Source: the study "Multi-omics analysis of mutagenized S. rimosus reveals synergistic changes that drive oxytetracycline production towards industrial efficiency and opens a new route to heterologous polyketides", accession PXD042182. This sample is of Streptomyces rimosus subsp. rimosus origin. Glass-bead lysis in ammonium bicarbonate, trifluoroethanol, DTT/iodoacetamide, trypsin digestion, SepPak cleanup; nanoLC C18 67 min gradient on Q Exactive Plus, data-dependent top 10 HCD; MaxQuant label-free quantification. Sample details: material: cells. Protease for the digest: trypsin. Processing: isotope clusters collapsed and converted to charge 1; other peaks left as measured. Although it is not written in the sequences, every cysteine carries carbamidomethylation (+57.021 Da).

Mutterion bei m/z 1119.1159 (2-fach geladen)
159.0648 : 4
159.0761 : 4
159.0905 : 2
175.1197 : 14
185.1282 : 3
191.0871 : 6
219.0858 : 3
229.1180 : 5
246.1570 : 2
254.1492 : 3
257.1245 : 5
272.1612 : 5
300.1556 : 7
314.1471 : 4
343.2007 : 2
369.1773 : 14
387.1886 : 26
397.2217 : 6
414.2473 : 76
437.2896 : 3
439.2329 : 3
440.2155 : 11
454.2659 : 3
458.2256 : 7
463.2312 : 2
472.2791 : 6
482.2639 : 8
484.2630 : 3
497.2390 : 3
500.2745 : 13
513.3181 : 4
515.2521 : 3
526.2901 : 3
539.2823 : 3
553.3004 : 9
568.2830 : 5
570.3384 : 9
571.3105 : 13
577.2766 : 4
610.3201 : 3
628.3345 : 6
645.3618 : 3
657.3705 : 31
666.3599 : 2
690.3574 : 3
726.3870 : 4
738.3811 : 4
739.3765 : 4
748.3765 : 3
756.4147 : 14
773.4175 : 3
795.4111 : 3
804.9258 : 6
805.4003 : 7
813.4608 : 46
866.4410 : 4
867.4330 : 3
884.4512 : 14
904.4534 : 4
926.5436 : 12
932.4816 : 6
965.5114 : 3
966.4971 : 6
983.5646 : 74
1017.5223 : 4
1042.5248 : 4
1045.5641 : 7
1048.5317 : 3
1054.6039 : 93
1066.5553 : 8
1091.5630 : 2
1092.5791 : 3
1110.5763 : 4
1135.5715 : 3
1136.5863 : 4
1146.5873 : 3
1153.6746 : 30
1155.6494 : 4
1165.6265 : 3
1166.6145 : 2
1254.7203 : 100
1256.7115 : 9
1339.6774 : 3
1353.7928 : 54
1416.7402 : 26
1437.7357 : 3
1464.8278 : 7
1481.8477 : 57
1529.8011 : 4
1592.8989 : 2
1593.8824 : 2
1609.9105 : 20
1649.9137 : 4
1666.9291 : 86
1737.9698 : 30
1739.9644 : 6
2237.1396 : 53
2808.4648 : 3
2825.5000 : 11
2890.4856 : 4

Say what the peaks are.
y1 = 175.1197, y2 = 246.1570, y4 = 414.2473, y5 = 513.3181, y6 = 570.3384, y7 = 657.3705, y9 = 813.4608, y10 = 926.5436, y11 = 983.5646, y12 = 1054.6039, y13 = 1153.6746, y14 = 1254.7203, y15 = 1353.7928, y16 = 1481.8477, y17 = 1609.9105, y18 = 1666.9291, y19 = 1737.9698, b2 = 159.0761, b3 = 272.1612, b4 = 387.1886, b5 = 500.2745, b6 = 571.3105, b7 = 628.3345, b9 = 884.4512, y4-NH3 = 397.2217, y16-NH3 = 1464.8278, b3-H2O = 254.1492, b4-H2O = 369.1773, b5-H2O = 482.2639, b6-H2O = 553.3004, b7-H2O = 610.3201, b8-H2O = 738.3811, b9-H2O = 866.4410, b10-H2O = 965.5114, b10-NH3 = 966.4971, b11-H2O = 1066.5553, b12-H2O = 1165.6265, b12-NH3 = 1166.6145, a5 = 472.2791, AL internal = 185.1282, LD internal = 229.1180, QQ internal = 257.1245, ALD internal = 300.1556, GQQ internal = 314.1471, VSGV internal = 343.2007

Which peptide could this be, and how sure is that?
- SALDLAGQQVTVAGLGVSGVPAAR, high

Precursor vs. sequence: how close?
Referenced to the computed m/z of 1119.1160, the error is -0.1 ppm.

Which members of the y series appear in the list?
y1, y2, y4, y5, y6, y7, y9, y10, y11, y12, y13, y14, y15, y16, y17, y18 and y19.

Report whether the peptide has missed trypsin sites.
None present.

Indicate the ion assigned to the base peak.
The annotation at m/z 1254.7203 is y14, which stands for the last 14 residues (TVAGLGVSGVPAAR), charge 1+.